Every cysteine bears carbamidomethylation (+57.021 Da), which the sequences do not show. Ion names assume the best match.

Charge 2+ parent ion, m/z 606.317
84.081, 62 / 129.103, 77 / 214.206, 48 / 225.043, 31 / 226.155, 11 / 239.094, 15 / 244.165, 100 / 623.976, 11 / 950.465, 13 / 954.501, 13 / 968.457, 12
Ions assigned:
244.165: y2
954.501: y8
968.457: b8
129.103: y1-H2O
226.155: y2-H2O
950.465: b8-H2O
84.081: imm K-NH3
Proposed peptide: KEETHETLPK
Estimated confidence: tentative
Alternatives: none close

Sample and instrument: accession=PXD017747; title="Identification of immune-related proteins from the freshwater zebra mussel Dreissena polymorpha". The biological source of the sample is Dreissena polymorpha. Proteins were digested with trypsin. Note that the instrument was Q Exactive HF.